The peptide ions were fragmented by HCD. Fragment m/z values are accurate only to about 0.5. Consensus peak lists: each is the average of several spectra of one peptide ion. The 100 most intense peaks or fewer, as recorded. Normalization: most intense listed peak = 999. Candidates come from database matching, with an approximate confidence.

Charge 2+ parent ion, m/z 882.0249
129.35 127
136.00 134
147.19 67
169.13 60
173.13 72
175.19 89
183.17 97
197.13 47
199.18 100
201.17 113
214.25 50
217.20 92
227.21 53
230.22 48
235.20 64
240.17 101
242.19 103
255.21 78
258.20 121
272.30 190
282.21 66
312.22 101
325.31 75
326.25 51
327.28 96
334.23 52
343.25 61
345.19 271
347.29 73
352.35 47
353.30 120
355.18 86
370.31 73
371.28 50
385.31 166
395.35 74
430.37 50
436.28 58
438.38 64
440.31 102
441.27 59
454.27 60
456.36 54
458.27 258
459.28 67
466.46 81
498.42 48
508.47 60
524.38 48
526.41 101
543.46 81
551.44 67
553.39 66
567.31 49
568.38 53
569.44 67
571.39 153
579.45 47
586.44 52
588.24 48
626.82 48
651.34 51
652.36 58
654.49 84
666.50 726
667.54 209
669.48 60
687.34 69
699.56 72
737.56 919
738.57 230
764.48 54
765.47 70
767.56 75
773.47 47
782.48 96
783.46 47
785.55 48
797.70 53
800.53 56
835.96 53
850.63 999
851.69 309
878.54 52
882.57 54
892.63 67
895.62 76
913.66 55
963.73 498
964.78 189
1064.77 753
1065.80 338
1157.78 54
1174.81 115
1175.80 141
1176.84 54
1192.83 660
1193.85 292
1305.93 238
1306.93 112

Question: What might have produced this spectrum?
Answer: ISEQLQTLIAPAILPR
Confidence: near certain
Other possibilities: nothing close

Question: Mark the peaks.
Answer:
mz,ion
173.13,a2
175.19,y1
183.17,b2-H2O
201.17,b2
255.21,y2-NH3
272.30,y2
312.22,b3-H2O
385.31,y3
430.37,a4
440.31,b4-H2O
458.27,b4
459.28,b4 M+1
498.42,y4
543.46,a5
551.44,y5-H2O
553.39,b5-H2O
569.44,y5
571.39,b5
666.50,y6
667.54,y6 M+1
699.56,b6
737.56,y7
738.57,y7 M+1
782.48,b7-H2O
800.53,b7
850.63,y8
851.69,y8 M+1
895.62,b8-H2O
913.66,b8
963.73,y9
964.78,y9 M+1
1064.77,y10
1065.80,y10 M+1
1174.81,y11-H2O
1175.80,y11-NH3
1192.83,y11
1193.85,y11 M+1
1305.93,y12
1306.93,y12 M+1